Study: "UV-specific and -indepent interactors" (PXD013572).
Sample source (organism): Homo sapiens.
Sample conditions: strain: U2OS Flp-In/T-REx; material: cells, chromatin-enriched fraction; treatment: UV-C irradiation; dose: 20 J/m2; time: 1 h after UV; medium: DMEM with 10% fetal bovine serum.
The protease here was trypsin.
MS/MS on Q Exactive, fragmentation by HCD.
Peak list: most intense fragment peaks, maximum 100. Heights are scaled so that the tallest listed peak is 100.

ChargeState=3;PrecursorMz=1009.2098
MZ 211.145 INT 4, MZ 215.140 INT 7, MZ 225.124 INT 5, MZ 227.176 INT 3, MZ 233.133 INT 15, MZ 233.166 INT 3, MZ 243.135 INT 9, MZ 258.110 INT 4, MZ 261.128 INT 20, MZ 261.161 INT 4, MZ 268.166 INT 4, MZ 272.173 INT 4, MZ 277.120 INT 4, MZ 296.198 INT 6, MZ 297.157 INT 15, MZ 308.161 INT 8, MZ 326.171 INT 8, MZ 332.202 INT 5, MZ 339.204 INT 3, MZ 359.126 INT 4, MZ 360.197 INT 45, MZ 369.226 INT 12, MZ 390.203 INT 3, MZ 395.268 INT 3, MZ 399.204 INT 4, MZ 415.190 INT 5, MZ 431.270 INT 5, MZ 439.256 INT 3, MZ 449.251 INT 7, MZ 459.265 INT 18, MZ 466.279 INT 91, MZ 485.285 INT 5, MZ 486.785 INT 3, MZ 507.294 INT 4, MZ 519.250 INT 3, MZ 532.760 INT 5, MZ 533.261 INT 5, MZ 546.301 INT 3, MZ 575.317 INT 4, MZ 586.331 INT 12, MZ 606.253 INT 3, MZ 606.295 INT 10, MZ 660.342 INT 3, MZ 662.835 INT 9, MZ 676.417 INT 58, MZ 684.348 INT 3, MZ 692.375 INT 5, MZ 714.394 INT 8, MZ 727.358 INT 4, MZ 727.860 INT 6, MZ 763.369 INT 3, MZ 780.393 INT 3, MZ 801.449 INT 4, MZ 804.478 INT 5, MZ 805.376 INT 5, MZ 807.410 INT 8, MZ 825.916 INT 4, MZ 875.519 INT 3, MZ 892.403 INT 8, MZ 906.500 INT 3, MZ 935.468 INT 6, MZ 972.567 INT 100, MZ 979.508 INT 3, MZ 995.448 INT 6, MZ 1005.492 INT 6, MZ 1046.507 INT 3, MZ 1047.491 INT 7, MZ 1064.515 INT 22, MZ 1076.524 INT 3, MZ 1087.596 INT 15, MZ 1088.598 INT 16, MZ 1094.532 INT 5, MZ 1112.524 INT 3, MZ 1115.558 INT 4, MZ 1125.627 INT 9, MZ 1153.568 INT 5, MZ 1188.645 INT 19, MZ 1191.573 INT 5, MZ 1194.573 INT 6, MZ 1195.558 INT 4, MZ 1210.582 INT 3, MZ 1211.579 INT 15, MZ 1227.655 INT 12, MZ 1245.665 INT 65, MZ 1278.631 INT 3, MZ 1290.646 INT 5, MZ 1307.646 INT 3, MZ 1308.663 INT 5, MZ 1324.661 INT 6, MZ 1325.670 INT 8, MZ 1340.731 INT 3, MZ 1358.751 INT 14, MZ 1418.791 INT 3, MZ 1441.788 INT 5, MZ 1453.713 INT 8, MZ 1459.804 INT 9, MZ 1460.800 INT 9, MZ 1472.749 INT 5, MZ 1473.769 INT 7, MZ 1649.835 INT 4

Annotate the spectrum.
272.17 y2
369.23 y3
466.28 y4
676.42 y6
804.48 y7
875.52 y8
972.57 y9
486.79 y9 2+
1087.60 y10
1188.65 y11
1245.67 y12
1358.75 y13
1459.80 y14
261.13 b2
360.20 b3
459.27 b4
546.30 b5
660.34 b6
807.41 b7
935.47 b8
1064.52 b9
1211.58 b10
1324.66 b11
1453.71 b12
449.25 y4-NH3
1227.66 y12-H2O
1340.73 y13-H2O
1441.79 y14-H2O
296.20 b3-CH4SO
395.27 b4-CH4SO
1046.51 b9-H2O
1047.49 b9-NH3
1307.65 b11-NH3
1649.84 b14-H2O
233.13 a2
332.20 a3
431.27 a4
211.15 int PL
215.14 int LT
225.12 int LE-H2O
233.17 int FL-CO
243.14 int LE
258.11 int QE
261.16 int FL
277.12 int EF
297.16 int PAQ
339.20 int QPL
390.20 int EFL
507.29 int PAQPL
519.25 int EFLE
1088.60 y10 isotope
1325.67 b11 isotope
1460.80 y14 isotope

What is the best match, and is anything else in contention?
- M(+15.99)LVVSNFQEFLELTLGTDPAQPLPPPR 0.99